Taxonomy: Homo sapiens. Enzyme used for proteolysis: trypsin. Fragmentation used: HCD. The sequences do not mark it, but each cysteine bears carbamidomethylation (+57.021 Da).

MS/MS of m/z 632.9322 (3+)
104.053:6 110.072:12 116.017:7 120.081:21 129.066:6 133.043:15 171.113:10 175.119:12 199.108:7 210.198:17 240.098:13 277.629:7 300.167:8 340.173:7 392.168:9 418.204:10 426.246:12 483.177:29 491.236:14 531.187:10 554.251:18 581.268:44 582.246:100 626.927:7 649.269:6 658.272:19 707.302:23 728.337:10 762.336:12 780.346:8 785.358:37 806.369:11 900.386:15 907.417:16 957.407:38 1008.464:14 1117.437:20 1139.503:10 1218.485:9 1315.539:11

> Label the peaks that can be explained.
- imm H, 110.072
- imm F, 120.081
- imm C(cam), 133.043
- int. PT-CO, 171.113
- y1, 175.119
- int. PT, 199.108
- y3, 418.204
- b4, 483.177
- int. PTCGD, 531.187
- a5, 554.251
- y4, 581.268
- b5, 582.246
- prec-H2O+++, 626.927
- y11-H2O++, 649.269
- y11++, 658.272
- y5, 728.337
- b7-H2O, 762.336
- b7, 780.346
- y6, 785.358
- y7, 900.386
- y8, 957.407
- y9, 1117.437
- y10, 1218.485
- y11, 1315.539

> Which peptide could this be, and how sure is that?
HGQCVPTCGDGFYQDR
Chance of being right: 0.99

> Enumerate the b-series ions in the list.
b4, b5 and b7.

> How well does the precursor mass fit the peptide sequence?
Using the theoretical m/z of 632.9299, one obtains an error of +3.6 ppm.

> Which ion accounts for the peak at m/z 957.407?
m/z 957.407 represents y8, namely the last 8 residues (GDGFYQDR), charge 1+.